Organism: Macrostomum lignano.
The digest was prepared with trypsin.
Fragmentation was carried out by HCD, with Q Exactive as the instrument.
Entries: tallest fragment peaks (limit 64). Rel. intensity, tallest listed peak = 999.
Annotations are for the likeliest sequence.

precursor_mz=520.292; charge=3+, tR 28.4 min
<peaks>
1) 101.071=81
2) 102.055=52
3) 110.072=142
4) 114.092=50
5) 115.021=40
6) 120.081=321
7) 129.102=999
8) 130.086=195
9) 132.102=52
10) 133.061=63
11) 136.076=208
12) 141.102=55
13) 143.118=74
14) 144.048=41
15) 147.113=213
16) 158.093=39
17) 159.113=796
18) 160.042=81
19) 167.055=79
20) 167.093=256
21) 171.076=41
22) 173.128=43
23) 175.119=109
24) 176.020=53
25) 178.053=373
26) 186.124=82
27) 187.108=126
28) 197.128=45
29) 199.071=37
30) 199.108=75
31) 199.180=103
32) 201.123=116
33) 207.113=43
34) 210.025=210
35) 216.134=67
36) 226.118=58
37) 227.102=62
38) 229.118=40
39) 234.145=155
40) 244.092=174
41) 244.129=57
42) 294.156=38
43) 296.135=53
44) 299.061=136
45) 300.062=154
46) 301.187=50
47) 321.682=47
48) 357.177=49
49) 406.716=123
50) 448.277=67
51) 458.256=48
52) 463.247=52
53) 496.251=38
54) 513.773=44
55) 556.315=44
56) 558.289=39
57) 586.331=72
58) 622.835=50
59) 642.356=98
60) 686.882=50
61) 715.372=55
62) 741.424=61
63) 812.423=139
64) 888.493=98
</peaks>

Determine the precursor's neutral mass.
By the relation M = (m/z − 1.00728) × 3, M is 1557.854 Da.

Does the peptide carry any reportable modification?
Yes, as follows: carbamidomethylation on H9.

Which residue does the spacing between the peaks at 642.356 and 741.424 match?
The two peaks differ by 99.068; this matches valine (V), residue mass 99.068.

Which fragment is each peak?
y_1+ +K 147.113 | y_2+ +S 234.145 | y_4+ +TI 448.277 | y_5+ +H[+57.0215] 642.356 | y_5++ 321.682 | y_6+ +V 741.424 | y_7+ +F 888.493 | y_10++ +DQI 622.835 | y_11++ +K 686.882 | y_11+++ 458.256 | b_2+ +SV 187.108 | b_5+ +KDQ 558.289 | y_1-H2O+ 129.102 | y_1-NH3+ 130.086 | y_2-H2O+ 216.134 | y_9-H2O++ 556.315 | a_2+ 159.113 | internal DQI 357.177 | internal H[+57.0215]TIS 496.251 | Imm-Q 101.071 | Imm-H 110.072 | Imm-F 120.081

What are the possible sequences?
SVKDQIFVH[+57.0215]TISK
Est. probability: 0.90